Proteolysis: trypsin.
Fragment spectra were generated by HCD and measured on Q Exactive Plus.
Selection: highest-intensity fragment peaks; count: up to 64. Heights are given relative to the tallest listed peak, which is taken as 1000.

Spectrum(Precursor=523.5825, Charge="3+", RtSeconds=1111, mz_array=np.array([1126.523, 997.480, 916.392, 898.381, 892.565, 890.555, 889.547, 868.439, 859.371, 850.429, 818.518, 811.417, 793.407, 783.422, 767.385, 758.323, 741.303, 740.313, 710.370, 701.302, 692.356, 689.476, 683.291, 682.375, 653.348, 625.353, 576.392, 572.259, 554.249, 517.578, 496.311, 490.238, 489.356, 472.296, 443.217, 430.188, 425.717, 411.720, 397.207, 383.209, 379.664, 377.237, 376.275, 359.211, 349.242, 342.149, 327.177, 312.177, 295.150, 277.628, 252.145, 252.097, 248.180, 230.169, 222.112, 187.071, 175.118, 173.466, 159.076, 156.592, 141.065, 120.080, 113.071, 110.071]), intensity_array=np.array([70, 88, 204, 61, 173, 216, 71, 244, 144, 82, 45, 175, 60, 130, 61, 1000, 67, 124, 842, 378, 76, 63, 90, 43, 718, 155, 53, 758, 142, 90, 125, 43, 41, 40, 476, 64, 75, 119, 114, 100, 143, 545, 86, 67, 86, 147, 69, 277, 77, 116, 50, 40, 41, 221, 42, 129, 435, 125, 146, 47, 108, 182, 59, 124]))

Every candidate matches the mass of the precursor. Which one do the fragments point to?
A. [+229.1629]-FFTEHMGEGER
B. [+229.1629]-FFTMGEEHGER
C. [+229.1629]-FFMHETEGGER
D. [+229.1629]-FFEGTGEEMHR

[+229.1629]-FFEGTGEEMHR, option D.

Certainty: secure, 99%
Fragment matches:
175.12: y1
312.18: y2
156.59: y2 2+
443.22: y3
222.11: y3 2+
572.26: y4
701.30: y5
758.32: y6
379.66: y6 2+
859.37: y7
430.19: y7 2+
916.39: y8
377.24: b1
653.35: b3
710.37: b4
811.42: b5
868.44: b6
997.48: b7
1126.52: b8
295.15: y2-NH3
554.25: y4-H2O
277.63: y4-H2O 2+
683.29: y5-H2O
342.15: y5-H2O 2+
740.31: y6-H2O
741.30: y6-NH3
898.38: y8-H2O
692.36: b4-H2O
793.41: b5-H2O
850.43: b6-H2O
349.24: a1
496.31: a2
625.35: a3
682.38: a4
783.42: a5
517.58: p-H2O 3+
141.07: int(GT-H2O)
159.08: int(GT)
187.07: int(EG)
110.07: immonium H
120.08: immonium F
230.17: intact tag